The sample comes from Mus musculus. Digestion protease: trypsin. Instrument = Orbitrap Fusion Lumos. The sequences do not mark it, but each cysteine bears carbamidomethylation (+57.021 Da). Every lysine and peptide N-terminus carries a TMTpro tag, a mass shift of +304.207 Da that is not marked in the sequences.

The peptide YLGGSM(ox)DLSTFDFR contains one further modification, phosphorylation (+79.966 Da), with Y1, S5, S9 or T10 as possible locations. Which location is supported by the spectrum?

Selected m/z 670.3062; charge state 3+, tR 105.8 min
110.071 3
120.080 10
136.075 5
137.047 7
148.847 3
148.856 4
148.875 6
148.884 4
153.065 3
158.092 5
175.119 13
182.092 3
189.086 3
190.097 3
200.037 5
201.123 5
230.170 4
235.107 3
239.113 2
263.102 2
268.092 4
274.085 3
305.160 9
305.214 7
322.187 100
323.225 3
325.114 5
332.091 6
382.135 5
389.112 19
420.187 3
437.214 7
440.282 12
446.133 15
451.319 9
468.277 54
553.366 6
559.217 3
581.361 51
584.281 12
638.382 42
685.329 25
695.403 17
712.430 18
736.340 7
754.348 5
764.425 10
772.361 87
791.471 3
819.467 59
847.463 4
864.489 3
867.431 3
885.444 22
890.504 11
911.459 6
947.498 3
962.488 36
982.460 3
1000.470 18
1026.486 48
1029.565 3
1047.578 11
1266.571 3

The site that agrees with b1 at 468.277, b2 at 581.361 and b3 at 638.382 is S5 and not Y1. The site that agrees with y6 at 772.361, y7 at 885.444 and y8 at 1000.470 is S5 and not S9. The site that agrees with y5 at 685.329, y6 at 772.361 and y7 at 885.444 is S5 and not T10. The modification sits at S5, so the peptide is YLGGS(ph)M(ox)DLSTFDFR.

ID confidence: firm, 99%
Peaks accounted for:
ion	m/z
F immonium	120.080
Y immonium	136.075
y1-NH3	158.092
y1	175.119
ST internal	189.086
LS internal	201.123
FD-CO internal	235.107
FD internal	263.102
y2-NH3	305.160
tag ion	305.214
y2	322.187
y3-NH3	420.187
y3	437.214
a1	440.282
b1	468.277
a2	553.366
b2	581.361
y4	584.281
b3	638.382
y5	685.329
b4	695.403
y6-H2O	754.348
b5-H3PO4	764.425
y6	772.361
y7-H2O	867.431
y7	885.444
b6-H3PO4	911.459
y8-H2O	982.460
y8	1000.470
b7-H3PO4	1026.486